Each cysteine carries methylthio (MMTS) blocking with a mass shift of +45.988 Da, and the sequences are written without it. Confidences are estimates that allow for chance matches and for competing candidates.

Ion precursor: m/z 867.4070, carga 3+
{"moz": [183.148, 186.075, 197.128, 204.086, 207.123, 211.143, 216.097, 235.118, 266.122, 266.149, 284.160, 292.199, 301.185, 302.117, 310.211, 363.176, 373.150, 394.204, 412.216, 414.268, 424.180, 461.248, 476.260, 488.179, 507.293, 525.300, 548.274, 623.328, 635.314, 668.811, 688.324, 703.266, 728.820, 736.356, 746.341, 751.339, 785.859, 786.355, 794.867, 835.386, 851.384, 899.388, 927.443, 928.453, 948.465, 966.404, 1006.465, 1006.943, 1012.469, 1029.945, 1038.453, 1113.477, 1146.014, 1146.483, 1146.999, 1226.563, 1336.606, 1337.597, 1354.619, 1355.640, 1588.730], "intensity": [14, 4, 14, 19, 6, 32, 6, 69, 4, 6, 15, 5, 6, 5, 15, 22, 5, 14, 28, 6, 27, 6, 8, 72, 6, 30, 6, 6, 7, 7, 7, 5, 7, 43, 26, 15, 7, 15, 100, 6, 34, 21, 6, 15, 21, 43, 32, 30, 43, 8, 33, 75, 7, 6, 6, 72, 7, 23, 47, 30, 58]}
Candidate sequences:
  IPVSQPGM[Oxidation]ADPHQLFDDTSSAQSR (confidence 0.99)
Bonds covered: 14 of 23
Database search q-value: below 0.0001
Protein match: Protein YIF1B (YIF1B, Q5BJH7)
Location: 25-48
Protein's organism: Homo sapiens
Residues the ladder does not order: I1-P2, S4-Q5, P6-D10, A21-R24
Fragment matches:
m/z 183.15: a2
m/z 197.13: internal PV
m/z 207.12: internal PH-CO
m/z 211.14: b2
m/z 216.10: internal SQ
m/z 235.12: internal PH
m/z 266.12: internal HQ
m/z 266.15: internal PVS-H2O
m/z 284.16: internal PVS
m/z 292.20: b3-H2O
m/z 302.12: internal PGM[Oxidation]
m/z 310.21: b3
m/z 363.18: internal PHQ
m/z 373.15: internal PGM[Oxidation]A
m/z 412.22: internal PVSQ
m/z 461.25: y4
m/z 476.26: internal PHQL
m/z 488.18: internal PGM[Oxidation]AD
m/z 507.29: b5-H2O
m/z 525.30: b5
m/z 548.27: y5
m/z 623.33: internal PHQLF
m/z 635.31: y6
m/z 668.81: y12-H2O^2
m/z 736.36: y7
m/z 746.34: y13^2
m/z 785.86: y14-H2O^2
m/z 786.36: y14-NH3^2
m/z 794.87: y14^2
m/z 851.38: y8
m/z 966.40: y9
m/z 1012.47: b10
m/z 1029.95: y19-NH3^2
m/z 1038.45: y19^2
m/z 1113.48: y10
m/z 1146.01: y21^2
m/z 1226.56: y11
m/z 1336.61: y12-H2O
m/z 1337.60: y12-NH3
m/z 1354.62: y12
m/z 1588.73: y14

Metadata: Species sampled: Homo sapiens. The study identifies PHF3 as a reader of the phosphorylated RNA polymerase II C-terminal domain and a regulator of transcription and mRNA stability. This dataset maps the PHF3 interactome: FLAG-tagged PHF3 was transiently expressed in HEK293T cells and immunoprecipitated with anti-FLAG beads, with empty-vector immunoprecipitations as controls, across several independent experiments. For digestion, trypsin was used. The peptide ions were fragmented by HCD; the mass spectrometer was Q Exactive.